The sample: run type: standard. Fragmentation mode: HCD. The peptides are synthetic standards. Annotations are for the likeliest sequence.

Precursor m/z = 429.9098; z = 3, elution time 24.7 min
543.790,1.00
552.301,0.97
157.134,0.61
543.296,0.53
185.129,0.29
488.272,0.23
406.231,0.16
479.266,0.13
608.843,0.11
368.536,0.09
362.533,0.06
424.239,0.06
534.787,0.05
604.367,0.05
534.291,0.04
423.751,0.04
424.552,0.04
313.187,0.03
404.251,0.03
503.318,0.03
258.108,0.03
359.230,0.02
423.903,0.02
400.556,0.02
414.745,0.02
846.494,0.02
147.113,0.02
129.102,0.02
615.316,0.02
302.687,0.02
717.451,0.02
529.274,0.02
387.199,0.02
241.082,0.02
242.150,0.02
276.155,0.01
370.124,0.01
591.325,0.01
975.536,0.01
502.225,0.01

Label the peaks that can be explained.
129.102 y1-H2O, 147.113 y1, 157.134 a2, 185.129 b2, 242.150 int. LQ, 258.108 int. QE, 276.155 y2, 302.687 y5 2+, 313.187 b3, 359.230 y6 2+, 368.536 y9 3+, 404.251 y3, 406.231 y10 3+, 414.745 y7-H2O 2+, 423.751 y7 2+, 423.903 precursor-H2O 3+, 424.239 precursor-NH3 3+, 479.266 y8-H2O 2+, 488.272 y8 2+, 503.318 y4, 543.296 y9-H2O 2+, 543.790 y9-NH3 2+, 552.301 y9 2+, 604.367 y5, 608.843 y10 2+, 717.451 y6, 846.494 y7, 975.536 y8

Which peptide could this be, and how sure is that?
ALQEELTVKEK
Reliability: 99%